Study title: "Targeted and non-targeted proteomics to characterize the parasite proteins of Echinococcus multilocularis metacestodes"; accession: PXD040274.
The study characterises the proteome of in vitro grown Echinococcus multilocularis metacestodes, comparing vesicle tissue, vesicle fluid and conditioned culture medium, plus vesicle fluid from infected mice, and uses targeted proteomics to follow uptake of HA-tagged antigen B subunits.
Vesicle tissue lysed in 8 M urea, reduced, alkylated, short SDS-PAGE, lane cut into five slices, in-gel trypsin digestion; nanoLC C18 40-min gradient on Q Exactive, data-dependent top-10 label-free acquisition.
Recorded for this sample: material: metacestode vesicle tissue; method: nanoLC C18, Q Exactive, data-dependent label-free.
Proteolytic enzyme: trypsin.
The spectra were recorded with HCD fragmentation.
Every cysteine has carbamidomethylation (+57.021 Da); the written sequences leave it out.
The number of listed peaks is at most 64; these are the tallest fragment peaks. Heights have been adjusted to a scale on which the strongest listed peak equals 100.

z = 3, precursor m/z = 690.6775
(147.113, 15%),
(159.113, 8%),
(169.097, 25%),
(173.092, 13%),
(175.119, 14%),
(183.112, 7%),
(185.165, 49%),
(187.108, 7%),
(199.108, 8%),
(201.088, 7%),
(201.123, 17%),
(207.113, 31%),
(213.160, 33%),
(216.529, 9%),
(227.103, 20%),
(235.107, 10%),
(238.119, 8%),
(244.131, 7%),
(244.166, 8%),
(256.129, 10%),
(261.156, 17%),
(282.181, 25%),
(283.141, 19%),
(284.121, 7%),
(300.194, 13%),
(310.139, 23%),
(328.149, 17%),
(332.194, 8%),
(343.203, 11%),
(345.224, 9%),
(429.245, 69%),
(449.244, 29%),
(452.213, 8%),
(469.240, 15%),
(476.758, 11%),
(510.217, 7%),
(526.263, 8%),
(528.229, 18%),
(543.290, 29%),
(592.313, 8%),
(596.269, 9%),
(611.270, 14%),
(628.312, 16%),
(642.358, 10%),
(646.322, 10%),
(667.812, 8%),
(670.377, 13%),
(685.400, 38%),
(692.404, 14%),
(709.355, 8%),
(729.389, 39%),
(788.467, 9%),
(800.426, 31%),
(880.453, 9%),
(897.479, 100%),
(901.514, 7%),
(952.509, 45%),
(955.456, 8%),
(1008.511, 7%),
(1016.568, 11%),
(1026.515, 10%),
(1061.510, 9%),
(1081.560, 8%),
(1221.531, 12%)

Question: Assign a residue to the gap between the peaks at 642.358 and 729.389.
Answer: The observed gap, 87.031, agrees with the residue mass of serine (S), 87.032.

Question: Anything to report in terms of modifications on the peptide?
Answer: The answer is no.

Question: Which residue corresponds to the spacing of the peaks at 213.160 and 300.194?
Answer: The residue mass of serine (S) is 87.032, which matches the gap of 87.034.

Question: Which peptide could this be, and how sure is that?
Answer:
  VLSMGGTPETAEPASVNPANK | 0.99

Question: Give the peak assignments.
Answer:
897.479  y9
429.245  y4
185.165  a2
729.389  y7
213.160  b2
800.426  y8
449.244  y9²⁺
543.290  y5
282.181  b3-H2O
169.097  internal-PA
310.139  internal-TPE-H2O
227.103  internal-PE
283.141  internal-NPA
528.229  internal-PETAE
201.123  internal-LS
261.156  y2
328.149  internal-TPE
628.312  b7-H2O
147.113  y1
469.240  internal-PASVN
300.194  b3
173.092  internal-TA
1026.515  y10
642.358  y6
646.322  b7
256.129  internal-GTP
880.453  y9-NH3
955.456  b10-H2O
526.263  y5-NH3
199.108  internal-TP
159.113  internal-SV-CO
332.194  y3
238.119  internal-GTP-H2O
201.088  internal-AE
1008.511  y10-H2O
244.131  y2-NH3
187.108  internal-SV
183.112  internal-LS-H2O

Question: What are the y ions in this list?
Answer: y1, y2, y3, y4, y5, y6, y7, y8, y9 and y10.

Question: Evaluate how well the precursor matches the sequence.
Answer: The error is +0.4 ppm relative to the theoretical m/z of 690.6772.

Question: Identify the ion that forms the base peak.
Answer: The ion y9 gives the peak at m/z 897.479; it corresponds to the last 9 residues (PASVNPANK), charge 1+.